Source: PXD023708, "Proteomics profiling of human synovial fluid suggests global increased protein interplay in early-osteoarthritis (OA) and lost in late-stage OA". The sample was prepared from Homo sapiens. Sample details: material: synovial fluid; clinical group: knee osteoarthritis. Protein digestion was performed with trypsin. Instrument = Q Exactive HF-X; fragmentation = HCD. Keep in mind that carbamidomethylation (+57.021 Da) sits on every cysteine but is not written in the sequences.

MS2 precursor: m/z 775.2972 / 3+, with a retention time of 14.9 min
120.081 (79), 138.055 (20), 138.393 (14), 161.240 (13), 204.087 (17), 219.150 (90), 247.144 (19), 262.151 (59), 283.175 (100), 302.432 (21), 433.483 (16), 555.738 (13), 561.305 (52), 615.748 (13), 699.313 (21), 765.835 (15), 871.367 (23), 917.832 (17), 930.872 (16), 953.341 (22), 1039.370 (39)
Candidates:
  FVGDACDSDQDQDGDGHQDSR (confidence 90%)
PTMs: only the fixed ones
Chemical formula: C89H130N30O42S
Precursor mass error: +0.8 ppm
Bonds covered: 6 of 20
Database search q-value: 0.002
Species: Homo sapiens
Neutral mass: 2322.870 Da
Cleavage: one end was not made by the enzyme
Order not shown by the fragments: F1-V2, G3-D4, C6-D13, G14-D15, G16-D19, S20-R21
Labelled peaks: 120.08 = imm(F); 219.15 = a2; 247.14 = b2; 262.15 = y2; 699.31 = y6; 871.37 = y8; 917.83 = y16^2; 953.34 = y17^2; 1039.37 = y19^2